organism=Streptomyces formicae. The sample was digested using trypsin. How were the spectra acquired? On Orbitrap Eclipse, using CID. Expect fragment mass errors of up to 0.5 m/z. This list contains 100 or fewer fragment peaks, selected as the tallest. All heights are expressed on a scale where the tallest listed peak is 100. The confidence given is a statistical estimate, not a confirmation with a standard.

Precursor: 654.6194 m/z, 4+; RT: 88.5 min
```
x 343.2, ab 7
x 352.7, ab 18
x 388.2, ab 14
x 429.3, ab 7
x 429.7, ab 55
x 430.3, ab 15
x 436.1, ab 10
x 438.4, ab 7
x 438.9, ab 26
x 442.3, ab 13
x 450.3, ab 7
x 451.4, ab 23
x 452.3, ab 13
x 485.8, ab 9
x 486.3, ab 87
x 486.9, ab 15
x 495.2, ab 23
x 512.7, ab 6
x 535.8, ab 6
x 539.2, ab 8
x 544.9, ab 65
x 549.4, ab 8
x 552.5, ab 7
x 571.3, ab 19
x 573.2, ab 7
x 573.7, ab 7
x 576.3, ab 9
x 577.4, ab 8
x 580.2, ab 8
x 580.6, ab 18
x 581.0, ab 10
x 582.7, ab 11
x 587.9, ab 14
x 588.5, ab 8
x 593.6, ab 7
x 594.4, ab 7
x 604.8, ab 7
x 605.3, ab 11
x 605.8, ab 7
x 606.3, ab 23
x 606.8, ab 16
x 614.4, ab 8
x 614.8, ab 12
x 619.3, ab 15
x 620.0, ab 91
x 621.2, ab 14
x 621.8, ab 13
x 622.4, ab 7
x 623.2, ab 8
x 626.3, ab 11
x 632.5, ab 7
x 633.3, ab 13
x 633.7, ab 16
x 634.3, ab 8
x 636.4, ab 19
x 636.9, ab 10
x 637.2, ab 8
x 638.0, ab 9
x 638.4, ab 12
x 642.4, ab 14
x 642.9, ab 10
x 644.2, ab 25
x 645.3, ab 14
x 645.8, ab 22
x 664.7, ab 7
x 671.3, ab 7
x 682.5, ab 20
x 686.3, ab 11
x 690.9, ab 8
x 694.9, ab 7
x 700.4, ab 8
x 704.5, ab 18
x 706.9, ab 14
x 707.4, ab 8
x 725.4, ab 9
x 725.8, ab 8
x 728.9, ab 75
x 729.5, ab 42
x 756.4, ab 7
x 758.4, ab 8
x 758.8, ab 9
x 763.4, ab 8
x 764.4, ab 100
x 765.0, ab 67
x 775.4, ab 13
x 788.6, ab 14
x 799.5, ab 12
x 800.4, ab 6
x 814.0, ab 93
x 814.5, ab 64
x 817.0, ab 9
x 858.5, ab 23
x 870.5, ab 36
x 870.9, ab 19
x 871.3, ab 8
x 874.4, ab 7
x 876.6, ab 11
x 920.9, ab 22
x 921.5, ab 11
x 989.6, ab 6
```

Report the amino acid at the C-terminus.
Arginine, R.

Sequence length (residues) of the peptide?
The peptide has 24 residues.

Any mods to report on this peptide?
Yes, it carries a TMTpro tag on the N-terminus.

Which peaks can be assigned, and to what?
y3 +PAR = 343.2; y4 +V = 442.3; y5 +E = 571.3; y6 +D = 686.3; y7 +L = 799.5; y8 +A = 870.5; y13^2+ = 700.4; y14^2+ +G = 728.9; y14^3+ = 486.3; y15^2+ +A = 764.4; y16^2+ +V = 814.0; b3 +(tmtpro)-SAL = 576.3; b4 +G = 633.3; b5 +A = 704.5; b6 +A = 775.4; b7 +T = 876.6; b8 +L = 989.6; b15^2+ = 817.0; b7-H2O = 858.5; y7 13C = 800.4

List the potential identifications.
(tmtpro)-SALGAATLVAGAAHHLALDEVPAR - 0.99